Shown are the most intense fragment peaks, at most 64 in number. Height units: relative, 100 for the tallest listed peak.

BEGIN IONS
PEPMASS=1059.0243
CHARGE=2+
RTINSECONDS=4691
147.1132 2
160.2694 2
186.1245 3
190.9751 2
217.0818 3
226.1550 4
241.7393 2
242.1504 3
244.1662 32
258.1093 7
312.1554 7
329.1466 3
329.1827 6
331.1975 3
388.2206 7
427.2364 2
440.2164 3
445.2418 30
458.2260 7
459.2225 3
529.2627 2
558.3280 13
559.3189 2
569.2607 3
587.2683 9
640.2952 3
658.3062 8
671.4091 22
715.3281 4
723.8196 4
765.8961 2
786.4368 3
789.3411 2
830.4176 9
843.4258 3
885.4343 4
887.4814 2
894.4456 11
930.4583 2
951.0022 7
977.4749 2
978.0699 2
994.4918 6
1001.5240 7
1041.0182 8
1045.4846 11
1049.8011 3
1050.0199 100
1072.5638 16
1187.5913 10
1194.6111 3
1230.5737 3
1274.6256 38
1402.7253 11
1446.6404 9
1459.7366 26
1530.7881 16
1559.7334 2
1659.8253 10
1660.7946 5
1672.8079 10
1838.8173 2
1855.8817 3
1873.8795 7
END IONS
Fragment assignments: y1+ = 147.11 | y2+ = 244.17 | y3+ = 331.20 | y4+ = 388.22 | y5+ = 445.24 | y6+ = 558.33 | y7+ = 671.41 | y8+ = 786.44 | y9+ = 887.48 | y10+ = 1001.52 | y11+ = 1072.56 | y12+ = 1187.59 | y13+ = 1274.63 | y14+ = 1402.73 | y15+ = 1459.74 | y16+ = 1530.79 | y16++ = 765.90 | y17+ = 1659.83 | y17++ = 830.42 | y18++ = 894.45 | y19++ = 951.00 | y20++ = 994.49 | b2+ = 217.08 | b4+ = 458.23 | b5+ = 587.27 | b6+ = 658.31 | b7+ = 715.33 | b8+ = 843.43 | b9+ = 930.46 | b10+ = 1045.48 | b12+ = 1230.57 | b14+ = 1446.64 | b14++ = 723.82 | b15+ = 1559.73 | b16+ = 1672.81 | b19+ = 1873.88 | y2-H2O+ = 226.16 | y5-H2O+ = 427.24 | y18-H2O++ = 885.43 | b3-H2O+ = 312.16 | b4-H2O+ = 440.22 | b5-H2O+ = 569.26 | b6-H2O+ = 640.30 | b19-H2O+ = 1855.88 | precursor-H2O++ = 1050.02 | int(GK) = 186.12 | int(LQ) = 242.15 | int(QE) = 258.11 | int(QEA) = 329.15 | int(SLQ) = 329.18
Suggested sequence: ESLQEAGKSDANTDLIGGSPK
P(correct): 99%
Elemental formula: C87H145N25O36
Theoretical neutral mass: 2116.0284 Da
Error: +2.7 ppm
Bond coverage: 20 of 20
Protein's organism: Mus musculus
Stretches of unproven order: none

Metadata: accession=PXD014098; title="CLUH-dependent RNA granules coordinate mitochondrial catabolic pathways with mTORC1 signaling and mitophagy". The origin of the sample is Mus musculus. Conditions of this sample: material: primary hepatocytes; genotype: liver-specific Cluh knockout. Enzymatic digestion was performed using trypsin. The instrument was Q Exactive, and the fragmentation method was HCD.